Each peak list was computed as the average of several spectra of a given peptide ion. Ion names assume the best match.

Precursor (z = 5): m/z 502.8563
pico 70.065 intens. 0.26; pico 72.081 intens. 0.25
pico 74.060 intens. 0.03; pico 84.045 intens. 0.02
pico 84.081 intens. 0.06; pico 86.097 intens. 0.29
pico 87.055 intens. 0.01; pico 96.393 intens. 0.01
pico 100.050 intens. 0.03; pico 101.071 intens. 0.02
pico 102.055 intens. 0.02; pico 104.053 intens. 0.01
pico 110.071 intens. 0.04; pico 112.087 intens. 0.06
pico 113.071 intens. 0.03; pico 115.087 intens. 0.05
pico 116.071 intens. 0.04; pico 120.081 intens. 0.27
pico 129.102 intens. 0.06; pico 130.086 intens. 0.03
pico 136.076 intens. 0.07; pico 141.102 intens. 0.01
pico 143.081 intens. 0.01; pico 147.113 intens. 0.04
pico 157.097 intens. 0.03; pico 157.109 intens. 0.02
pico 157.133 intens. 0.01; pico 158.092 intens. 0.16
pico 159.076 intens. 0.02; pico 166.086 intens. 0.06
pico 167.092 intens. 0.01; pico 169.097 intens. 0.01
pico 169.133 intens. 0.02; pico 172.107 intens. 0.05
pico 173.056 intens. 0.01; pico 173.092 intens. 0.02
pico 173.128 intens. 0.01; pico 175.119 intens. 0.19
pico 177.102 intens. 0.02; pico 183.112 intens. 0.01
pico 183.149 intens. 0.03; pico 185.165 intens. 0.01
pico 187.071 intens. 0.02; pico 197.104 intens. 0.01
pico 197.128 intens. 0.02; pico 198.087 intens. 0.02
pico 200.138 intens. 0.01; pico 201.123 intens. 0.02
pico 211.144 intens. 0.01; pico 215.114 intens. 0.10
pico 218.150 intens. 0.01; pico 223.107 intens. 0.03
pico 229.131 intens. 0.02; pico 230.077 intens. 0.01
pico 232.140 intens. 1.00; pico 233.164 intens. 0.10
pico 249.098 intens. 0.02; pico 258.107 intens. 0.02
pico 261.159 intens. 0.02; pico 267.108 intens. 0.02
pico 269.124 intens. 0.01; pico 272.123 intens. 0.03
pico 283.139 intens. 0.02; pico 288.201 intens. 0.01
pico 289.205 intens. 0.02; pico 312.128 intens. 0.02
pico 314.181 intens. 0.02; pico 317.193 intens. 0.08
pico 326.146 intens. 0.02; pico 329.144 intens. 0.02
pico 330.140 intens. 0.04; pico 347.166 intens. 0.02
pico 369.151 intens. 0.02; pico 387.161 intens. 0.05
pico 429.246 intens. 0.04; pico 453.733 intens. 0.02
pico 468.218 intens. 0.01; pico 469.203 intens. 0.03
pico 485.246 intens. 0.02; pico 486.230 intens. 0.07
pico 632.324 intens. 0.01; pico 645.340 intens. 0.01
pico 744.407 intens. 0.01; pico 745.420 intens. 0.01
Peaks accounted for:
  147.113 y1 +K
  74.060 y1++
  218.150 y2 +A
  429.246 y4 +PN
  157.097 b2 +VG
  130.086 y1-NH3
  200.138 y2-H2O
  201.123 y2-NH3
  314.181 y3-H2O
  283.139 b4-H2O
  129.102 a2
  326.146 internal NPN
  70.065 imm. P
  72.081 imm. V
  84.045 imm. E-H2O
  84.081 imm. K-NH3
  86.097 imm. L/I
  87.055 imm. N
  102.055 imm. E
  112.087 imm. R-NH3
  120.081 imm. F
  136.076 imm. Y
Putative IDs:
  VGGSVDYTEGLEGSRFIVTNPNAK | 60%
  another sequence or form | 40%

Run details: The origin of the sample is Escherichia coli. Fragmentation was carried out by HCD.